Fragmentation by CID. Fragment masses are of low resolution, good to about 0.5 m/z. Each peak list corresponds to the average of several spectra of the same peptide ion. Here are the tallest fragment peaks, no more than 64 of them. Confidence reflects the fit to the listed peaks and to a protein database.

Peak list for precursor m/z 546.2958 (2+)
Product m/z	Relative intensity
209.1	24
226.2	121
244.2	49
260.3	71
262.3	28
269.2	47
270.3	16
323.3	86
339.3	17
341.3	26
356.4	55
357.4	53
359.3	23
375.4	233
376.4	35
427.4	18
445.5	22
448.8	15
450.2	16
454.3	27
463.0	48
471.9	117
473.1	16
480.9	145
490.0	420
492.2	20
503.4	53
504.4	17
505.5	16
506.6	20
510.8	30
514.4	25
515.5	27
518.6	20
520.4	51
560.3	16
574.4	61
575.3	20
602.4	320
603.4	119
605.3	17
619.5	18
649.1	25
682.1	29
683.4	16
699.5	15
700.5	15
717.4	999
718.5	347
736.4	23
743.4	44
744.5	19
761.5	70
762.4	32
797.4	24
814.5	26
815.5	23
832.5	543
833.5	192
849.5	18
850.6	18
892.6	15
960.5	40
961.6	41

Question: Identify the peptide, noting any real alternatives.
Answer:
1. AQRFVDDKL, probability 0.99

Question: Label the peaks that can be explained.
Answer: y2 260.3 | y3 375.4 | y4 490.0 | y6 736.4 | b3 356.4 | b4 503.4 | b5 602.4 | b6 717.4 | b7 832.5 | b8 960.5 | b8^2 480.9 | b7-H2O 814.5 | b8-H2O^2 471.9 | a5 574.4 | y3+i 376.4 | b4+i 504.4 | b5+i 603.4 | b6+i 718.5 | b7+i 833.5

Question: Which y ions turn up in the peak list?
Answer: y2, y3, y4 and y6.